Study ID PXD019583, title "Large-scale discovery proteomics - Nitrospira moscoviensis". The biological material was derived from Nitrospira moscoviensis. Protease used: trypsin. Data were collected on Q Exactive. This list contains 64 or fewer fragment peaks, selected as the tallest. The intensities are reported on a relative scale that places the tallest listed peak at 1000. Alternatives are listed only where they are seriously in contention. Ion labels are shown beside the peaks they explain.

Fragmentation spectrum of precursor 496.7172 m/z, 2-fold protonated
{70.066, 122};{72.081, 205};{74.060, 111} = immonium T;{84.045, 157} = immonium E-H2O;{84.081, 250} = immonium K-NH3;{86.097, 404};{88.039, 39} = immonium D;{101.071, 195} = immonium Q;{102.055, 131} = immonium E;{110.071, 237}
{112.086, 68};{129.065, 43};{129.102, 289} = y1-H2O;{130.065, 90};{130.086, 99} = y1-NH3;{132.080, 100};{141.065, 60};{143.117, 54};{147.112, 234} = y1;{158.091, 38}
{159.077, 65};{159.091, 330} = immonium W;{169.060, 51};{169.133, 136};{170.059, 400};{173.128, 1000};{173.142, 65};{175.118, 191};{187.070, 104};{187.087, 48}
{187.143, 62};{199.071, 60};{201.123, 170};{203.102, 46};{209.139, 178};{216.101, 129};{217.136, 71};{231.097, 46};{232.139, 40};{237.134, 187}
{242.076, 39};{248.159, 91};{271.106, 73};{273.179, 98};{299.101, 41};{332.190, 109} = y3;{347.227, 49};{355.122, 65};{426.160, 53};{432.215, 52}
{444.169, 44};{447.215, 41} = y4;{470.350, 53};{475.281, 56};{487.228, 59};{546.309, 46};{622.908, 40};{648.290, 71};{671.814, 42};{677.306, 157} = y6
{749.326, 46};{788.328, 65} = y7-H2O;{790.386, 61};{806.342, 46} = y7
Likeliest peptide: WETEDGQK (90%)
Error: -4.9 ppm
Share of listed intensity explained: 29%
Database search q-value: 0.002
From protein: Single-stranded DNA-binding protein (ssb, A0A0K2G806)
Position in protein: 85-92
Residues whose order the peaks leave open: T3-E4, G6-Q7